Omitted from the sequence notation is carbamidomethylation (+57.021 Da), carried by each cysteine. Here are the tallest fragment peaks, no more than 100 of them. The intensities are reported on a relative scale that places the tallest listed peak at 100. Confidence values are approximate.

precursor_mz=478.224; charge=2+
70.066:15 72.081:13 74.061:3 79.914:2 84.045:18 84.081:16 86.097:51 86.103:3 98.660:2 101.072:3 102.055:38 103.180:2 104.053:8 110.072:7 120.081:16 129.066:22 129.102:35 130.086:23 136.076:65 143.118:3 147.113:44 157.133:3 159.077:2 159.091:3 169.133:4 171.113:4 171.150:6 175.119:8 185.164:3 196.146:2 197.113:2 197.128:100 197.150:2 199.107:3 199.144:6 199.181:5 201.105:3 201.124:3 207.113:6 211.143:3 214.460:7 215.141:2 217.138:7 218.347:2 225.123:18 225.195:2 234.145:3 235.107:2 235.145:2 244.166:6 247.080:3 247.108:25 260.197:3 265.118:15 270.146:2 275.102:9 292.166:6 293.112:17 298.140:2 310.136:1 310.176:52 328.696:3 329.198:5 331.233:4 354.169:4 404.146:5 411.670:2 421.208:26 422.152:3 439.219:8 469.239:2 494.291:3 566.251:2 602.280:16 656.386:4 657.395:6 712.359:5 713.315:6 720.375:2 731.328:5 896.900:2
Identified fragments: 84.045 (a1); 84.081 (imm(K-17)); 86.097 (imm(L/I)); 101.072 (imm(Q)); 102.055 (imm(E)); 129.102 (y1-18); 130.086 (y1-17); 136.076 (imm(Y)); 147.113 (y1); 197.128 (a2); 207.113 (b2-18); 225.123 (b2); 265.118 (internal EY-28); 275.102 (internal EY-18); 292.166 (y2-18); 293.112 (internal EY); 310.176 (y2); 354.169 (b3); 421.208 (y3-18); 439.219 (y3); 602.280 (y4); 713.315 (y5-18); 731.328 (y5)
Sequences that fit:
1) (-17.03)-QIEYEYK: 0.99
Explained intensity: 67%
Backbone bonds with an ion: 5 of 6
Order not shown by the fragments: Q1-I2

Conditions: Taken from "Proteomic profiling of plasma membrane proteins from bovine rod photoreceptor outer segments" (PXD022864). The study's record names Bos taurus and Mus musculus. Protein digestion was performed with trypsin. Instrument used: Q Exactive HF. Fragmentation used: HCD.